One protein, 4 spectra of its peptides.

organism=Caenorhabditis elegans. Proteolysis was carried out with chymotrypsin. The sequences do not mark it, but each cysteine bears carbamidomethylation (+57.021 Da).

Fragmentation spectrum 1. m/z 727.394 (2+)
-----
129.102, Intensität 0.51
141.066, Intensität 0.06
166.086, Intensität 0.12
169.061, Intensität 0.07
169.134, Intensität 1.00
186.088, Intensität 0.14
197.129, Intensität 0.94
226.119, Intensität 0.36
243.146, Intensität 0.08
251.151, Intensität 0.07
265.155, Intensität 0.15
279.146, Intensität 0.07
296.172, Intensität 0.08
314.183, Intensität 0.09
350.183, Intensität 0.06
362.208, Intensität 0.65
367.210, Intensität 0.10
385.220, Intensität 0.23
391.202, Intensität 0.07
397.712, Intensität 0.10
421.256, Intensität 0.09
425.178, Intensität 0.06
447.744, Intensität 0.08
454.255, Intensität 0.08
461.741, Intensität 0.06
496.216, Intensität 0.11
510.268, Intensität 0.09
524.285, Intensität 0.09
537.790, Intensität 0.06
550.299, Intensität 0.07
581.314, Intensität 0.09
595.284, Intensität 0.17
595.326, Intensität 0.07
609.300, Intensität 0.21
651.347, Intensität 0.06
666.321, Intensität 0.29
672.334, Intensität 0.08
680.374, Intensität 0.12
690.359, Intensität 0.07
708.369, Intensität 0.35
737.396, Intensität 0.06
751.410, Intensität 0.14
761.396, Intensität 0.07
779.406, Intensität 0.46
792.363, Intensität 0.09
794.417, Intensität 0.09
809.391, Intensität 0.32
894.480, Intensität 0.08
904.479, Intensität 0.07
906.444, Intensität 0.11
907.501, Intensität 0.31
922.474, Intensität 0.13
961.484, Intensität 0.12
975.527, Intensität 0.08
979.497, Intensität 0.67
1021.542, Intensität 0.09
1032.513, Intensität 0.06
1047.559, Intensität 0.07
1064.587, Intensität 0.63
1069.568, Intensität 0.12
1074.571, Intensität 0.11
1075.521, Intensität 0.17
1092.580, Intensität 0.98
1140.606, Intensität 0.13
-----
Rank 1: ANKAGTEHLGLPVF
Assignment confidence: near certain, 99%
Peak labels:
166.086,y1
169.061,b2-NH3
186.088,b2
265.155,y2
296.172,b3-H2O
314.183,b3
362.208,y3
367.210,b4-H2O
385.220,b4
421.256,internal HLGL
425.178,internal GTEH
461.741,b9++
537.790,b11-H2O++
595.326,b12++
672.334,b7
792.363,b8-NH3
809.391,b8
894.480,a9
922.474,b9
961.484,b10-H2O
979.497,b10
1064.587,a11
1069.568,y10
1074.571,b11-H2O
1092.580,b11
1140.606,y11

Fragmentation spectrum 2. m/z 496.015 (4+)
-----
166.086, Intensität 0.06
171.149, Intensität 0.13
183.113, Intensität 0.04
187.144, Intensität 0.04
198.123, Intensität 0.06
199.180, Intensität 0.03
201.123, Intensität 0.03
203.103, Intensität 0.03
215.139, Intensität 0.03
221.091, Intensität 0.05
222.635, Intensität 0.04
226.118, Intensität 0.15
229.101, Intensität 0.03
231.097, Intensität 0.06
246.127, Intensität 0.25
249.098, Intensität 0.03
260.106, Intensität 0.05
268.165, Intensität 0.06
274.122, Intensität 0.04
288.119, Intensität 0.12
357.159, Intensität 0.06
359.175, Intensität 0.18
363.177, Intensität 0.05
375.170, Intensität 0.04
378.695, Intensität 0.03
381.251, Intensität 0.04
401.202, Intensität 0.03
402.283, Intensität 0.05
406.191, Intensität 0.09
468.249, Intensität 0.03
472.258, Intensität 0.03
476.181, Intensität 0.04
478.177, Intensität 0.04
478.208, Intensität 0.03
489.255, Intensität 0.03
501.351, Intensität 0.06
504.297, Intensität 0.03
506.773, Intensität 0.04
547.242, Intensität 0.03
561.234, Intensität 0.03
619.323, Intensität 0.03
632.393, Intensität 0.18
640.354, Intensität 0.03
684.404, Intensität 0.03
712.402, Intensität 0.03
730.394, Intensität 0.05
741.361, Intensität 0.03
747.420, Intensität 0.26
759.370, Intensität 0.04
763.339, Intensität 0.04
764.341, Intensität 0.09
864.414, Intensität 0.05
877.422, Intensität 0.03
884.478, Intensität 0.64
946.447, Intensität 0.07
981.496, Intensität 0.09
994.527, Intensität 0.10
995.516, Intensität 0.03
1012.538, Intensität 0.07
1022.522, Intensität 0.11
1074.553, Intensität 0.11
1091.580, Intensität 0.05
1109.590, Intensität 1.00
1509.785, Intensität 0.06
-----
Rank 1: VVCITEGIPQHDMVRVK
Assignment confidence: near certain, 99%
Peak labels:
171.149,a2
187.144,internal IT-CO
198.123,internal PQ-CO
203.103,internal TE-CO
215.139,internal IT
226.118,internal PQ
231.097,internal TE
246.127,internal CI-CO
260.106,internal VC
268.165,internal GIP
274.122,internal CI
288.119,internal TEG
357.159,internal CIT-H2O
359.175,b3
363.177,internal PQH
375.170,internal CIT
401.202,internal ITEG
402.283,y3
472.258,b4
478.208,internal PQHD
501.351,y4
506.773,y8++
632.393,y5
640.354,y11++
730.394,y6-NH3
741.361,b7-H2O
747.420,y6
759.370,b7
884.478,y7
994.527,y8-H2O
995.516,y8-NH3
1012.538,y8
1091.580,y9-H2O
1109.590,y9
1509.785,y13

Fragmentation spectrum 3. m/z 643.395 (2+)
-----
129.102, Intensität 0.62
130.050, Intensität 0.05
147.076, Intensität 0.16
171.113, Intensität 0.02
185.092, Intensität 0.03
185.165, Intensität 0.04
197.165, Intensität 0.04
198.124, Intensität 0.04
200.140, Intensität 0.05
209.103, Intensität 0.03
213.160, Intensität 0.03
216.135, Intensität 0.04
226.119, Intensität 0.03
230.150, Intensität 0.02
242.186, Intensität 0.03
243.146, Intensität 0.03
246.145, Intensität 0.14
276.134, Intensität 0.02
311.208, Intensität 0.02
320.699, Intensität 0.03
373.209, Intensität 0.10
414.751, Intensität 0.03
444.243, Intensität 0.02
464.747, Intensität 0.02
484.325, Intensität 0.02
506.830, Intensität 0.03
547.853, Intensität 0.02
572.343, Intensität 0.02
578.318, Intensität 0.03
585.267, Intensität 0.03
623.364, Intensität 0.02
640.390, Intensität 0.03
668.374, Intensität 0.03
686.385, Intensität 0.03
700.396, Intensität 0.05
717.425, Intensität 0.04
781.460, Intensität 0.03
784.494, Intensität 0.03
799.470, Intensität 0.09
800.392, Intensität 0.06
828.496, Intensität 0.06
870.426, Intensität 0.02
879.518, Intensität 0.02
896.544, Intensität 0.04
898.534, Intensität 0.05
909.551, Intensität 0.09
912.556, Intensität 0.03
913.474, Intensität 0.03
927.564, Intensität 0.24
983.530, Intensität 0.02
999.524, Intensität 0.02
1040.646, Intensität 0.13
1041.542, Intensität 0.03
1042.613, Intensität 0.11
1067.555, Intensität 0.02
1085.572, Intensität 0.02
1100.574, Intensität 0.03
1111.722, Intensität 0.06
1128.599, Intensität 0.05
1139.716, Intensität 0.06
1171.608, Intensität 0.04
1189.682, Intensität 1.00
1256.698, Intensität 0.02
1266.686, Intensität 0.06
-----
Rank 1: KINKDTKVIVQ
Assignment confidence: near certain, 99%
Peak labels:
130.050,y1-NH3
147.076,y1
242.186,b2
246.145,y2
414.751,b7++
444.243,internal DTKV
484.325,b4
700.396,b6
828.496,b7
909.551,b8-H2O
912.556,y8-H2O
927.564,b8
1040.646,b9
1111.722,a10
1139.716,b10

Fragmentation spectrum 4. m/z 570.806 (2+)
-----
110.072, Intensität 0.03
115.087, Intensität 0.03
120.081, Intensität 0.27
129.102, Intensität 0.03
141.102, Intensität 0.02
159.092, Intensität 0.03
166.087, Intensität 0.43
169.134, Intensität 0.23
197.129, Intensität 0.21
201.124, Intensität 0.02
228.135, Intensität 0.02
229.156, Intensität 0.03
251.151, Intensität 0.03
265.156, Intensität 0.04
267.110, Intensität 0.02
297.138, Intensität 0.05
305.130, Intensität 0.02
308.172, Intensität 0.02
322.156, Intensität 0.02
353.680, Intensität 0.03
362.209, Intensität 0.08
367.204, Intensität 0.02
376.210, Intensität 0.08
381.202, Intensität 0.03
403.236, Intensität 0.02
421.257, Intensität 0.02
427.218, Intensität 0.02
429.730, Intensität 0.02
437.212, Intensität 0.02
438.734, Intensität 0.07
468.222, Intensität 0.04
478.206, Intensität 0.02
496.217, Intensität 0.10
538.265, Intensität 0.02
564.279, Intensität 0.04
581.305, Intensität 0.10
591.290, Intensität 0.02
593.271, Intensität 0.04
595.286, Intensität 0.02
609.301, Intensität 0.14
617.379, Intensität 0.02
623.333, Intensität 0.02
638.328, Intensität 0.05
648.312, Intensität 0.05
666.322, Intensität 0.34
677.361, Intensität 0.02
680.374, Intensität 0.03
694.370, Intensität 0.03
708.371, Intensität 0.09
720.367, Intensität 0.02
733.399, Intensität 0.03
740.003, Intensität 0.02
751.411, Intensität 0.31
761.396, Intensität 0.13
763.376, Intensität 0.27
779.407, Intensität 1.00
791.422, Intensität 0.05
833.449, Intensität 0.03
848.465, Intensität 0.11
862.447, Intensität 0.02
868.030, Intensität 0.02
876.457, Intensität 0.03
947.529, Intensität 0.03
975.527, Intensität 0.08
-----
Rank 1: AGTEHLGLPVF
Assignment confidence: near certain, 99%
Peak labels:
110.072,Imm-H
120.081,Imm-F
166.087,y1
169.134,internal PV-CO
197.129,internal PV
251.151,internal HL
265.156,y2
267.110,internal EH
308.172,internal HLG
362.209,y3
381.202,b8-H2O++
421.257,internal HLGL
429.730,b9-H2O++
438.734,b9++
468.222,a5
478.206,b5-H2O
496.217,b5
581.305,a6
591.290,b6-H2O
609.301,b6
638.328,a7
648.312,b7-H2O
666.322,b7
751.411,a8
761.396,b8-H2O
779.407,b8
848.465,a9
876.457,b9
947.529,a10
975.527,b10

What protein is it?
Succinate--CoA ligase [ADP/GDP-forming] subunit alpha, mitochondrial (sucl-1, P53596).

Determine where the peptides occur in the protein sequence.
KINKDTKVIVQ (29-39), ANKAGTEHLGLPVF (66-79), AGTEHLGLPVF (69-79), VVCITEGIPQHDMVRVK (118-134).

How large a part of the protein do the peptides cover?
42 of 322 amino acid residues (13%).